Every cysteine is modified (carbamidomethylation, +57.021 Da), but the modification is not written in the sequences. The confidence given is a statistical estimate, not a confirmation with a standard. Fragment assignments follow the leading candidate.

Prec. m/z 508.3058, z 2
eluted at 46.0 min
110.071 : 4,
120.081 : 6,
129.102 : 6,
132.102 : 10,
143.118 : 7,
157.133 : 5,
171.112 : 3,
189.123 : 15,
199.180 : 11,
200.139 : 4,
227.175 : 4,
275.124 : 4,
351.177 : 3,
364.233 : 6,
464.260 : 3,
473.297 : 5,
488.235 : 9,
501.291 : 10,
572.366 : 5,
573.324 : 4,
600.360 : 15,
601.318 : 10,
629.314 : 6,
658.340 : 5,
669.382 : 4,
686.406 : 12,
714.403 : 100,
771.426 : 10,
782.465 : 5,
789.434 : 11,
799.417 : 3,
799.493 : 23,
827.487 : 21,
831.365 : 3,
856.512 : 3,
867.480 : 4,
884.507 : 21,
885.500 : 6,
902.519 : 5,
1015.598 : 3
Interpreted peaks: 132.102 [y1 +L] | 189.123 [y2 +G] | 789.434 [y7] | 902.519 [y8 +L] | 227.175 [b2 +IL] | 364.233 [b3 +H] | 501.291 [b4 +H] | 600.360 [b5 +V] | 714.403 [b6 +N] | 827.487 [b7 +I] | 884.507 [b8 +G] | 171.112 [y2-18] | 885.500 [y8-17] | 867.480 [b8-17] | 199.180 [a2] | 473.297 [a4] | 572.366 [a5] | 686.406 [a6] | 799.493 [a7] | 856.512 [a8] | 1015.598 [precursor] | 275.124 [internal HH] | 351.177 [internal HVN] | 464.260 [internal HVNI] | 488.235 [internal HHVN] | 110.071 [imm H]
First choice: ILHHVNIGL
Conf.: high, 99%
Alternative assignments: none found
Calculated mass: 1014.5974 Da | Error: -0.4 ppm | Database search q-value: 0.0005 | Neutral mass: 1014.597 Da | Order taken from the database: none

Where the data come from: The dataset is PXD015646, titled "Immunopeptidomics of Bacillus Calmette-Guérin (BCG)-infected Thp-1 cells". The sample: organism: Homo sapiens infected with Mycobacterium bovis BCG; strain: THP-1; material: macrophage-like cells (PMA-differentiated); treatment: infection with BCG-GFP; extract: HLA class I-bound peptides (W6/32 immunoprecipitation); fraction: pooled odd HPLC fractions. The workflow contained no protease digestion step. Data acquired on Orbitrap Fusion Lumos.